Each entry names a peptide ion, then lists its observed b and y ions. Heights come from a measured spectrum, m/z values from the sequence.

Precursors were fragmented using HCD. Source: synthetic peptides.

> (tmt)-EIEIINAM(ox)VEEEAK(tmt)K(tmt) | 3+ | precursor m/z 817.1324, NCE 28
[359.21,100] "b1" | [376.28,100] "y1" | [601.34,100] "b3" | [714.42,100] "b4"

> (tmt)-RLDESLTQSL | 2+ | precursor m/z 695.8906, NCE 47
[132.10,98] "y1" | [219.13,42] "y2" | [386.27,93] "b1" | [415.73,91] "b5^2+" | [472.27,33] "b6^2+"
[499.36,20] "b2" | [614.38,100] "b3" | [743.42,42] "b4" | [830.46,51] "b5" | [943.54,13] "b6"

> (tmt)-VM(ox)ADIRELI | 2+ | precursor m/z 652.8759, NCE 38
[132.10,2] "y1" | [245.19,3] "y2" | [329.24,15] "b1" | [466.27,3] "b6^2+" | [476.27,3] "b2"
[530.33,17] "y4" | [530.79,3] "b7^2+" | [547.31,1] "b3" | [587.33,2] "b8^2+" | [643.41,100] "y5"
[662.34,26] "b4" | [758.44,2] "y6" | [775.42,2] "b5" | [829.48,2] "y7" | [976.51,2] "y8"

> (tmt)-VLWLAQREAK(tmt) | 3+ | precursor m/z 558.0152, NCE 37
[329.24,57] "b1" | [376.28,43] "y1" | [442.32,71] "b2" | [447.31,57] "y2" | [548.85,29] "b7^2+"
[576.36,71] "y3" | [615.86,43] "y8^2+" | [628.40,100] "b3" | [672.40,100] "y9^2+" | [741.49,71] "b4"
[812.52,43] "b5"

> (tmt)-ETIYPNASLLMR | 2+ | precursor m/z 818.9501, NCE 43
[175.12,64] "y1" | [306.16,11] "y2" | [359.21,66] "b1" | [419.24,8] "y3" | [460.26,92] "b2"
[532.33,7] "y4" | [573.34,80] "b3" | [619.36,6] "y5" | [690.40,10] "y6" | [736.41,100] "b4"
[804.44,4] "y7" | [901.49,38] "y8" | [947.50,10] "b6" | [1018.54,5] "b7" | [1064.56,17] "y9"
[1105.57,6] "b8" | [1177.64,9] "y10" | [1218.66,2] "b9" | [1278.69,14] "y11" | [1462.78,3] "b11"

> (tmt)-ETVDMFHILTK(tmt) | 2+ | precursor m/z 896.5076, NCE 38
[359.21,37] "b1" | [376.28,46] "y1" | [420.78,2] "y5^2+" | [460.26,28] "b2" | [477.32,51] "y2"
[545.27,16] "b7^2+" | [559.33,15] "b3" | [590.41,72] "y3" | [601.81,4] "b8^2+" | [674.36,100] "b4"
[703.49,39] "y4" | [708.87,1] "b10^2+" | [717.40,1] "y10^2+" | [805.40,47] "b5" | [840.55,27] "y5"
[952.46,57] "b6" | [987.62,11] "y6" | [1089.52,44] "b7" | [1118.66,14] "y7" | [1202.61,17] "b8"
[1233.69,8] "y8" | [1315.69,7] "b9" | [1332.75,2] "y9" | [1416.74,2] "b10" | [1433.80,5] "y10"

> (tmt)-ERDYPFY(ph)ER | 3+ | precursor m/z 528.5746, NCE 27
[175.12,19] "y1" | [258.16,5] "b2^2+" | [304.16,2] "y2" | [315.67,100] "b3^2+" | [359.21,1] "b1"
[396.16,22] "y5^2+" | [397.21,96] "b4^2+" | [445.73,3] "b5^2+" | [477.69,2] "y6^2+" | [519.27,16] "b6^2+"
[547.19,6] "y3" | [630.34,1] "b3" | [640.78,10] "b7^2+" | [694.26,8] "y4" | [705.30,28] "b8^2+"
[791.31,44] "y5" | [954.38,15] "y6" | [1069.40,1] "y7"

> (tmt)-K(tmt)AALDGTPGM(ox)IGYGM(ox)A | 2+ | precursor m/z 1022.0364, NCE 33
[237.09,28] "y2" | [294.11,39] "y3" | [457.18,16] "y4" | [514.20,21] "y5" | [587.43,31] "b1"
[606.87,3] "b8^2+" | [627.28,19] "y6" | [635.38,54] "b9^2+" | [658.47,18] "b2" | [708.90,87] "b10^2+"
[729.50,23] "b3" | [765.44,32] "b11^2+" | [774.32,2] "y7" | [793.95,45] "b12^2+" | [842.59,21] "b4"
[875.48,16] "b13^2+" | [903.99,18] "b14^2+" | [928.39,23] "y9" | [957.61,88] "b5" | [977.51,4] "b15^2+"
[1014.63,19] "b6" | [1086.46,1] "y11" | [1115.68,100] "b7" | [1269.76,10] "b9" | [1416.79,10] "b10"
[1529.88,4] "b11" | [1586.90,2] "b12"

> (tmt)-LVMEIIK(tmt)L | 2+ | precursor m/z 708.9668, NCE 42
[343.25,100] "b1" | [442.32,51] "b2" | [489.36,50] "y2" | [573.36,28] "b3" | [602.44,31] "y3"
[643.42,13] "b7^2+" | [702.41,99] "b4" | [715.53,18] "y4" | [815.49,50] "b5" | [844.57,17] "y5"
[928.57,23] "b6" | [975.61,19] "y6" | [1074.68,23] "y7"

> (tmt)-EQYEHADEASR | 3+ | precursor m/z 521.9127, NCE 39
[175.12,34] "y1" | [262.15,8] "y2" | [333.19,19] "y3" | [359.21,15] "b1" | [393.18,40] "y7^2+"
[458.72,56] "b5^2+" | [462.23,47] "y4" | [487.27,58] "b2" | [494.24,8] "b6^2+" | [551.75,15] "b7^2+"
[577.26,60] "y5" | [616.28,8] "b8^2+" | [648.29,89] "y6" | [650.33,48] "b3" | [651.79,5] "b9^2+"
[779.38,100] "b4" | [785.35,23] "y7" | [914.40,4] "y8"